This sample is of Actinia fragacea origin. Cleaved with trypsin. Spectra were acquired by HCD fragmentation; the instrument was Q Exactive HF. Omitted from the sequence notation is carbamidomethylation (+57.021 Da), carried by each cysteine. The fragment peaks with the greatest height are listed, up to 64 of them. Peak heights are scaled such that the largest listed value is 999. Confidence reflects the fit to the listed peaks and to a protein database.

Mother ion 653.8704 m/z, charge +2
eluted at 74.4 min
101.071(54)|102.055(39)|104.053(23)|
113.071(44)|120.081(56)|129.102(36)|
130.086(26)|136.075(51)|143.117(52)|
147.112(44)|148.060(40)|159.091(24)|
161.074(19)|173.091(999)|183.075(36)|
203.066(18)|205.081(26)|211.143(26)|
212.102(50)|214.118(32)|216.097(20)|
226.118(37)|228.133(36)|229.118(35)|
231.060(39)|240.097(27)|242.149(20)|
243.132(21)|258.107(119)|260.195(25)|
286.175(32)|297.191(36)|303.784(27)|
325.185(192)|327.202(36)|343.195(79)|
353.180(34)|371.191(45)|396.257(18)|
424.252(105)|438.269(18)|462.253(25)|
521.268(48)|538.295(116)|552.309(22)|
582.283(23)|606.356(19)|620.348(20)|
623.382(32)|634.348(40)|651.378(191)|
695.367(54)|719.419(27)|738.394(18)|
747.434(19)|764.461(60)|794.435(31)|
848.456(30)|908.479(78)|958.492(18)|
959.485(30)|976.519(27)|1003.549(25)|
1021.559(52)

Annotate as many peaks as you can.
173.09 is y(2) | 286.18 is y(3) | 258.11 is b(3) | 371.19 is b(4) | 695.37 is b(8) | 794.44 is b(9) | 908.48 is b(10) | 1021.56 is b(11) | 183.08 is b(2)-H2O | 240.10 is b(3)-H2O | 353.18 is b(4)-H2O | 521.27 is b(6)-H2O | 1003.55 is b(11)-H2O | 102.06 is a(1) | 343.20 is a(4) | 211.14 is int(IP) | 214.12 is int(VN) | 226.12 is int(PAG) | 228.13 is int(NI) | 242.15 is int(AGI) | 325.19 is int(PAGV) | 327.20 is int(VNI) | 424.25 is int(PAGVV) | 438.27 is int(NILP) | 538.30 is int(PAGVVN)

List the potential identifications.
* EAGIPAGVVNILPG, high, 99%